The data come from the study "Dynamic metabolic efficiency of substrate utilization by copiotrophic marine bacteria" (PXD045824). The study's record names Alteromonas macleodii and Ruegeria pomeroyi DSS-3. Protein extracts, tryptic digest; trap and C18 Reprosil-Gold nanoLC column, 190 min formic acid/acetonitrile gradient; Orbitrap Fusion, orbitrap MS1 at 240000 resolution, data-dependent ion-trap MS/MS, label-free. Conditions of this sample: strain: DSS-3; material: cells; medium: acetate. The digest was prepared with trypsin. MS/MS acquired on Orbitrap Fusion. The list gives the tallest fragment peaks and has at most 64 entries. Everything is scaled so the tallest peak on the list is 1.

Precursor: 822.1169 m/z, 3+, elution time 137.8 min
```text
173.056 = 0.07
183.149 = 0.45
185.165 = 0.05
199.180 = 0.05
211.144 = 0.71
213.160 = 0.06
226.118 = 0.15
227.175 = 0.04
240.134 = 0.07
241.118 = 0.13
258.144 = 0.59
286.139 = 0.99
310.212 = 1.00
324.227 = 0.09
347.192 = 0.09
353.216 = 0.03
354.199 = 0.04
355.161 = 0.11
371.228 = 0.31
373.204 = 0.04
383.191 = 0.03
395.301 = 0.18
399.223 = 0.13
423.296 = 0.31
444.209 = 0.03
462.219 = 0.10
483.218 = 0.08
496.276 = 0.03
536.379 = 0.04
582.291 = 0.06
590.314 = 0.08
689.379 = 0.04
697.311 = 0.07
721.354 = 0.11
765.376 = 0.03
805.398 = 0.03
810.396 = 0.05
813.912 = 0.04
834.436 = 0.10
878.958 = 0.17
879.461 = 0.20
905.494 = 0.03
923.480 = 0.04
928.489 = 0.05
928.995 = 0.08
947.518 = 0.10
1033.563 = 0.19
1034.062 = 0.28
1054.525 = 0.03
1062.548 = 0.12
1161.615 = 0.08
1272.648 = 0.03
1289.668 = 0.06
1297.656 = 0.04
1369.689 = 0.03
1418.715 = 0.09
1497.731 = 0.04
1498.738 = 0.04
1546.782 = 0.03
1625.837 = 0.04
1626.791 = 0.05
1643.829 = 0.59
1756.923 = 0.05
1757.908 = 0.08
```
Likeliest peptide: N[Deamidated]GILPIVLPQEQVDILMKDAEK
Reliability: 0.60
Next best: N[Deamidated]GILPIVLPQEQVDLLMKDAEK - 0.35
Measured neutral mass: 2463.329 Da
Assigned peaks under the best match: 173.056 (b2), 183.149 (internal LP-CO), 185.165 (internal IV-CO), 199.180 (internal IL-CO), 211.144 (internal LP), 213.160 (internal IV), 226.118 (internal PQ), 227.175 (internal IL), 258.144 (a3), 286.139 (b3), 310.212 (internal PIV), 324.227 (internal ILP), 347.192 (y3), 355.161 (internal PQE), 371.228 (a4), 399.223 (b4), 423.296 (internal LPIV), 444.209 (y4-H2O), 462.219 (y4), 483.218 (internal PQEQ), 496.276 (b5), 582.291 (internal PQEQV), 590.314 (y5), 697.311 (internal PQEQVD), 721.354 (y6), 765.376 (y13-NH3²⁺), 834.436 (y7), 878.958 (y15²⁺), 879.461 (y15²⁺ isotope), 928.489 (y16²⁺), 928.995 (y16²⁺ isotope), 947.518 (y8), 1033.563 (y18²⁺), 1034.062 (y18²⁺ isotope), 1062.548 (y9), 1161.615 (y10), 1272.648 (y11-NH3), 1289.668 (y11), 1418.715 (y12), 1546.782 (y13), 1626.791 (y14-NH3), 1643.829 (y14), 1756.923 (y15)